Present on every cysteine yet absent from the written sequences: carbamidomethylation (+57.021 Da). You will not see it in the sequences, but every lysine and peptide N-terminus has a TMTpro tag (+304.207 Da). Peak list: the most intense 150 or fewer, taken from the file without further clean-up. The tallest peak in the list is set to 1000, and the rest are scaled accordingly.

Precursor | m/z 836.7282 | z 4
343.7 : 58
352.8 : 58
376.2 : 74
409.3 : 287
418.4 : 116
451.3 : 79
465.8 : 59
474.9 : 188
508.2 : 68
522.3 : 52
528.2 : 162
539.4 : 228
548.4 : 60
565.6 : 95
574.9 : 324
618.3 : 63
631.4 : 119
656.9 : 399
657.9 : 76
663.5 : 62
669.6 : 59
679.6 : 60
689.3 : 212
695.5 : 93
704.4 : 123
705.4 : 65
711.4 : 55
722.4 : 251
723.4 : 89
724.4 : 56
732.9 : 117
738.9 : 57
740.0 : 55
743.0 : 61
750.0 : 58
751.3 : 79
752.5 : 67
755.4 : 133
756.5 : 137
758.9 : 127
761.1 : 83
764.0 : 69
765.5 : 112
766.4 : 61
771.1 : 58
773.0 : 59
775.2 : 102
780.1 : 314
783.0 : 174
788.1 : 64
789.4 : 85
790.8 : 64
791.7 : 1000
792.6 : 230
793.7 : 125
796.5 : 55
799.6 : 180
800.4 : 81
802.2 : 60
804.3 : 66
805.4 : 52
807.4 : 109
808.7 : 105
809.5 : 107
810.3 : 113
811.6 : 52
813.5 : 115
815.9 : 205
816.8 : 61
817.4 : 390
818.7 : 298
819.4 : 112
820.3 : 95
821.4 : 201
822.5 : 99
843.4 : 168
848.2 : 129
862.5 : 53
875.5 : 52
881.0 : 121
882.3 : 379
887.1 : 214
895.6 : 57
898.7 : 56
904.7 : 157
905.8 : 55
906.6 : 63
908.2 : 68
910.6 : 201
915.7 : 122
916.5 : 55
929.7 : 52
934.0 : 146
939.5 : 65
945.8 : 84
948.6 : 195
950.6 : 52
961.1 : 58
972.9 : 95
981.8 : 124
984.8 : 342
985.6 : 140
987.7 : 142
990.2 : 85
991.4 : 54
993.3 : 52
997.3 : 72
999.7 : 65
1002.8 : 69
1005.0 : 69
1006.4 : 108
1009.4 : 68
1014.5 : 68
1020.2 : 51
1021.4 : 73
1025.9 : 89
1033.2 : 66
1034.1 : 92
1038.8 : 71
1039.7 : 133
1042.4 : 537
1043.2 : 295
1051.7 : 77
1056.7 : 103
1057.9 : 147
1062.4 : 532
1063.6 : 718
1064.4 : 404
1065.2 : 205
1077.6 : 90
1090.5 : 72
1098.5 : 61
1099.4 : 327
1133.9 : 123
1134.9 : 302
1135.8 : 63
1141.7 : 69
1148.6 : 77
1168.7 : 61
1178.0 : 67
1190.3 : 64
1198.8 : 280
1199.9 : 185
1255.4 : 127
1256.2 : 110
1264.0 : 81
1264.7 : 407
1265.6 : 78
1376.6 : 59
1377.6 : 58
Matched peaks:
y4 817.4
y11^2+ 791.7
y12^2+ 848.2
y13^2+ 904.7
y14^2+ 984.8
y14^3+ 656.9
y15^2+ 1042.4
y18^2+ 1198.8
b1 376.2
b5 722.4
b7 948.6
b8 1077.6
b9 1148.6
b9^2+ 574.9
b11 1376.6
b14^2+ 882.3
b5-18 704.4
y4-18 or y18^3+ 799.6
y19^2+ or b21-18^2+ 1255.4
b5-18 M+1 705.4
b5 M+1 723.4
b11 M+1 1377.6
Proposed peptides:
- ASGTTLLEALDCILPPTRPTDKPLR | 0.99
Mods: only the fixed ones | Molecular formula: C135[13C]14H253N35[15N]4O44S | Mass error: +0.2 ppm | Bonds covered: 11 of 24 | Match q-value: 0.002 | Observed mass: 3342.884 Da | Termini: one end was not made by the enzyme

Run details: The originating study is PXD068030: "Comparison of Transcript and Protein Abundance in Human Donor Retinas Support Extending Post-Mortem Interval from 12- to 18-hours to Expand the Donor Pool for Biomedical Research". Sample source (organism): Homo sapiens. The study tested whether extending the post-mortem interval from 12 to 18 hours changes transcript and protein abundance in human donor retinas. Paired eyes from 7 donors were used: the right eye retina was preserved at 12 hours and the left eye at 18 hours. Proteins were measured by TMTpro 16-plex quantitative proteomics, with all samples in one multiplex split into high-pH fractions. Recorded for this sample: material: retina (macular punch inferior to fovea); mixed in multiplex: post-mortem interval 12 h and 18 h, 7 donors; fraction: high pH fraction 35% acetonitrile. Proteolytic enzyme: trypsin. Run on Orbitrap Eclipse, fragmented with CID. Expect fragment mass errors of up to 0.5 m/z.